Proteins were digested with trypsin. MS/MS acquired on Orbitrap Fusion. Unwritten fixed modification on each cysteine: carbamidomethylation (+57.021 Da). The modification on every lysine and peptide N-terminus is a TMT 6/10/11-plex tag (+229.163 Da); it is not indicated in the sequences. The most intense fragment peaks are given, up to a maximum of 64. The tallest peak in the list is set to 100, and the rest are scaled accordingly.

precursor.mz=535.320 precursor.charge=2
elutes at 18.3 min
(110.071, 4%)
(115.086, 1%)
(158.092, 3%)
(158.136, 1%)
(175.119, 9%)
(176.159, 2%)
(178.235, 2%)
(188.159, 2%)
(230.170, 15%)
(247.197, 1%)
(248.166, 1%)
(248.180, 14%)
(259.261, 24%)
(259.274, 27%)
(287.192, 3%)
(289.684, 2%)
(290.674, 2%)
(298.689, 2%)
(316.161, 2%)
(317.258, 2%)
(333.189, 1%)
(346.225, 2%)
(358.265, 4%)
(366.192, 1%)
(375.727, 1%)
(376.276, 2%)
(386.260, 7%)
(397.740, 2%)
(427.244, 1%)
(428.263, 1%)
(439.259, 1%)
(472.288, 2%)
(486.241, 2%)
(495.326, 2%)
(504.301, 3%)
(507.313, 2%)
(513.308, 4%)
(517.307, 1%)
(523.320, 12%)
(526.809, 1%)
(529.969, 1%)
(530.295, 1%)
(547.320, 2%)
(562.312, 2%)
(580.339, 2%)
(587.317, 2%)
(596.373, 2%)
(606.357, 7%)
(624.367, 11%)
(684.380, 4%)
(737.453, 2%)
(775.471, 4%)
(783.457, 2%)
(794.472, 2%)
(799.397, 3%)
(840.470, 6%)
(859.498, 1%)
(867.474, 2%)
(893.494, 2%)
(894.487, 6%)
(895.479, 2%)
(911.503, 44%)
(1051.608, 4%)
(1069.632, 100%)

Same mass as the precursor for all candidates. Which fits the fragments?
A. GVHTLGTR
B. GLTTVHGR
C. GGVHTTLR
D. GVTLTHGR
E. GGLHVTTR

GVHTLGTR, option A.

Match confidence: 99%
Fragment assignments:
y1 175.119
y3 333.189
y5 547.320
y6 684.380
b1 287.192
b2 386.260
b3 523.320
b4 624.367
b5 737.453
b6 794.472
b6 2+ 397.740
y1-NH3 158.092
y3-NH3 316.161
y4-H2O 428.263
y5-NH3 530.295
b4-H2O 606.357
b7-H2O 2+ 439.259
a2 358.265
a3 495.326
a4 596.373
precursor-NH3 2+ 526.809
precursor 1069.632
immonium H 110.071
tag ion 230.170